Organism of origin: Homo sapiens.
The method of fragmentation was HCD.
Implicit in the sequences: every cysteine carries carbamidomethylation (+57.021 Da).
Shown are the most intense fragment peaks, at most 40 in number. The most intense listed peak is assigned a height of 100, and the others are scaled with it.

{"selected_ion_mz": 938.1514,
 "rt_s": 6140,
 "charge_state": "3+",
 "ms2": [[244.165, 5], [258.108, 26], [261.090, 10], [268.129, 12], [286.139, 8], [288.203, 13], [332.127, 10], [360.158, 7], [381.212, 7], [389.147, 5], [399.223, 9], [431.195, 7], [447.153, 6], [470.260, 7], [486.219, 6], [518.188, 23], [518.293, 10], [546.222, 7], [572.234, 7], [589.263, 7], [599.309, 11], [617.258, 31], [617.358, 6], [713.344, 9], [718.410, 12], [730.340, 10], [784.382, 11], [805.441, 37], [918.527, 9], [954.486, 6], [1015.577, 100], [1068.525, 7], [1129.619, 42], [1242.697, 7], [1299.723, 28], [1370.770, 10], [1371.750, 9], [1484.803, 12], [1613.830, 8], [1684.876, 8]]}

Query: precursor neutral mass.
Take the m/z, subtract 1.00728, multiply what remains by 3, and you get 2811.432 Da.

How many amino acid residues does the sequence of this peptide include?
Residue count: 27.

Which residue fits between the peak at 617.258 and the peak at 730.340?
Gap 113.082: leucine or isoleucine (L/I), residue mass 113.084.

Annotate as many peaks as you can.
288.203 [y2], 518.293 [y4], 617.358 [y5], 718.410 [y6], 805.441 [y7], 918.527 [y8], 1015.577 [y9], 1129.619 [y10], 1242.697 [y11], 1299.723 [y12], 1370.770 [y13], 1484.803 [y14], 1613.830 [y15], 1684.876 [y16], 258.108 [b3], 389.147 [b4], 518.188 [b5], 617.258 [b6], 730.340 [b7], 589.263 [a6], 261.090 [internal-ME], 268.129 [internal-PST-18], 286.139 [internal-PST], 332.127 [internal-AME], 360.158 [internal-MEV], 399.223 [internal-IPST], 431.195 [internal-AMEV], 447.153 [internal-DAME], 470.260 [internal-PSTLA]

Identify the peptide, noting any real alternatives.
ADAMEVIPSTLAENAGLNPISTVTELR
Conf.: near certain, 99%

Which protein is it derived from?
T-complex protein 1 subunit delta (CCT4, P50991), residues 455 to 481.

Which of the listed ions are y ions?
y2, y4, y5, y6, y7, y8, y9, y10, y11, y12, y13, y14, y15 and y16.

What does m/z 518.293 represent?
The signal at m/z 518.293 corresponds to y4, namely the last 4 residues (TELR), charge 1+.

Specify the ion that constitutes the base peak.
At m/z 1015.577: y9, corresponding to the last 9 residues (PISTVTELR), charge 1+.